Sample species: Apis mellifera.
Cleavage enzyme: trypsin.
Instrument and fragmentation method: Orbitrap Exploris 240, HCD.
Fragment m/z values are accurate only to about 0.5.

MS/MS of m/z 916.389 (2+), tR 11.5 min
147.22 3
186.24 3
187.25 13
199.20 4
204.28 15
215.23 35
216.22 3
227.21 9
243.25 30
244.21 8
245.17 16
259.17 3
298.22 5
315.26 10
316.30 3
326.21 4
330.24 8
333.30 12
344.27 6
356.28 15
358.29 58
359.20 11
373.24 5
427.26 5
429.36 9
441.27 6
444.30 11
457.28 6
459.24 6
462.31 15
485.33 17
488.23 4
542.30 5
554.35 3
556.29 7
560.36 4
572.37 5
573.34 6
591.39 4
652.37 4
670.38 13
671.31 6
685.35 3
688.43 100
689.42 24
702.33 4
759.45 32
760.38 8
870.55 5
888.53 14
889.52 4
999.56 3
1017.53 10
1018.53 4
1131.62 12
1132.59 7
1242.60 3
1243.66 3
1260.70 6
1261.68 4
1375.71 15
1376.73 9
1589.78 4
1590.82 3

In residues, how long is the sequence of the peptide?
16 residues in total.

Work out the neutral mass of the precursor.
1830.763 Da, the result of (m/z minus 1.00728) times 2.

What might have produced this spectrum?
IEDVDENEEAPEEEGK
Probability: 99%

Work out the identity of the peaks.
147.22  y1
204.28  y2
333.30  y3
462.31  y4
591.39  y5
688.43  y6
759.45  y7
888.53  y8
1017.53  y9
1131.62  y10
1260.70  y11
1375.71  y12
1589.78  y14
243.25  b2
358.29  b3
457.28  b4
572.37  b5
186.24  y2-H2O
187.25  y2-NH3
315.26  y3-H2O
444.30  y4-H2O
573.34  y5-H2O
670.38  y6-H2O
870.55  y8-H2O
999.56  y9-H2O
1242.60  y11-H2O
1243.66  y11-NH3
554.35  b5-H2O
215.23  a2
330.24  a3
429.36  a4
359.20  b3 M+1
689.42  y6 M+1
760.38  y7 M+1
889.52  y8 M+1
1018.53  y9 M+1
1132.59  y10 M+1
1261.68  y11 M+1
1376.73  y12 M+1
1590.82  y14 M+1

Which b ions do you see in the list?
b2, b3, b4 and b5.

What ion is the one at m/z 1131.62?
The peak at m/z 1131.62 is y10: the last 10 residues (NEEAPEEEGK), charge 1+.